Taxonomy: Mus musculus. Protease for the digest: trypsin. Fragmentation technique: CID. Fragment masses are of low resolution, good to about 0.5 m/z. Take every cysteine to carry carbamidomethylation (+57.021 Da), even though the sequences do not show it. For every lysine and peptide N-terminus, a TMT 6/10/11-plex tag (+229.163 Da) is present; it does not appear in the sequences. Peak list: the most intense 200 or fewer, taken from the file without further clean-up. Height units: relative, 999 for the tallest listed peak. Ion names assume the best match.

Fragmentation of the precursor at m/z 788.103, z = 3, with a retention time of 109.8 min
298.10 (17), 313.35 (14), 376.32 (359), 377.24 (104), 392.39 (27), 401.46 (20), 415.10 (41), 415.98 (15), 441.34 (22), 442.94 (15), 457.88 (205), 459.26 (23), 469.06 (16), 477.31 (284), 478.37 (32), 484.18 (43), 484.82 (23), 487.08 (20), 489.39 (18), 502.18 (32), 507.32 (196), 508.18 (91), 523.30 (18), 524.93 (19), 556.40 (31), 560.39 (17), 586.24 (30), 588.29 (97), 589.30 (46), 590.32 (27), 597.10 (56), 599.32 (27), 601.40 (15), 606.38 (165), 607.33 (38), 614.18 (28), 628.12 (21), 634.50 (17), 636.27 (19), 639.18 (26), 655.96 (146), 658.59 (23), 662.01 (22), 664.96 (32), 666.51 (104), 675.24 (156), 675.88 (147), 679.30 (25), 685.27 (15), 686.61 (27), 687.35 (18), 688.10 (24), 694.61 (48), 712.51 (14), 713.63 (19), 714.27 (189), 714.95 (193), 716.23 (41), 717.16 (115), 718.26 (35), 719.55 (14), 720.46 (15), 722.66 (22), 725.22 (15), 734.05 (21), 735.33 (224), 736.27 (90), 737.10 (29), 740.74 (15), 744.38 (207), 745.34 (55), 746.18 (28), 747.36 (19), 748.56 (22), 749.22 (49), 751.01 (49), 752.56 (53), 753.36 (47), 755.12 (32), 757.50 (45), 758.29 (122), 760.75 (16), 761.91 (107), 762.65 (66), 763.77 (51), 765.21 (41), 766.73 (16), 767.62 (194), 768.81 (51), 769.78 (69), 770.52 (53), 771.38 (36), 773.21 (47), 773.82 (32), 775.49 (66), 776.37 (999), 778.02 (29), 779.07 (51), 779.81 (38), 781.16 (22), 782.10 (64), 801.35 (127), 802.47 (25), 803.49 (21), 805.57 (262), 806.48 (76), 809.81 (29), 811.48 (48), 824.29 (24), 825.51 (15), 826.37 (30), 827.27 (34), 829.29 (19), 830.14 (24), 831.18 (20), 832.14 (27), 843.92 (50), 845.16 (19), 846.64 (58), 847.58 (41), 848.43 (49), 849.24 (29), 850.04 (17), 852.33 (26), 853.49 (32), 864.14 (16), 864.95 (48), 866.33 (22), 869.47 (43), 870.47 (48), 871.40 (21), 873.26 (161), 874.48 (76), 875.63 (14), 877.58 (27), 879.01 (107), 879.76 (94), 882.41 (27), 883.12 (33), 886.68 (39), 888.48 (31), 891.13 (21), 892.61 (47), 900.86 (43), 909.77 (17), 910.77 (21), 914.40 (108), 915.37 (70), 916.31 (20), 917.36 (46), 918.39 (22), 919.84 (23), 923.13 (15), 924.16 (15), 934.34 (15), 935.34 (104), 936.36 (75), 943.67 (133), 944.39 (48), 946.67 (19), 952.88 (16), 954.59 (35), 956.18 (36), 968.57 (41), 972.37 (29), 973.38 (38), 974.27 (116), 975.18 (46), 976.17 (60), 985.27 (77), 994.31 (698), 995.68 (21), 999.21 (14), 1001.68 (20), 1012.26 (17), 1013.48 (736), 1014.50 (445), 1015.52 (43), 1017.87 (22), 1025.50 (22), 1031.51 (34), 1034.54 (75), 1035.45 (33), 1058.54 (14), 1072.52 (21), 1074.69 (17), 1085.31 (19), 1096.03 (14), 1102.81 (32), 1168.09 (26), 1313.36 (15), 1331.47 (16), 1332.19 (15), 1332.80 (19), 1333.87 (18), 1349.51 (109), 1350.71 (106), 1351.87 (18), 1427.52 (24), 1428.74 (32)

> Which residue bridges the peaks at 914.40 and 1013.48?
Gap 99.08: valine (V), residue mass 99.07.

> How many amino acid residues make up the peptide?
18 residues.

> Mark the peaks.
| m/z | ion |
|---|---|
| 376.32 | y1 +K |
| 477.31 | y2 +T |
| 606.38 | y3 +E |
| 735.33 | y4 +E |
| 848.43 | y5 +L |
| 935.34 | y6 +S |
| 1034.54 | y7 +V |
| 1349.51 | y10 +PSM |
| 675.24 | y10++ |
| 974.27 | y16++ |
| 586.24 | b4 |
| 801.35 | b6 +TN |
| 914.40 | b7 +L |
| 457.88 | b7++ |
| 1013.48 | b8 +V |
| 507.32 | b8++ |
| 714.27 | b12++ |
| 758.29 | b13++ +S |
| 879.01 | b15++ +LE |
| 943.67 | b16++ +E |
| 994.31 | b17++ +T |
| 588.29 | y3-H2O |
| 666.51 | y10-H2O++ |
| 655.96 | b11-H2O++ |
| 805.57 | b14-H2O++ |
| 377.24 | y1 isotope |
| 478.37 | y2 isotope |
| 607.33 | y3 isotope |
| 736.27 | y4 isotope |
| 802.47 | b6 isotope |
| 849.24 | y5 isotope |
| 915.37 | b7 isotope |
| 936.36 | y6 isotope |
| 1014.50 | b8 isotope |
| 1035.45 | y7 isotope |
| 1350.71 | y10 isotope |

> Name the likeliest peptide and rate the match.
GEAVTNLVPSMVSLEETK (confidence 0.99)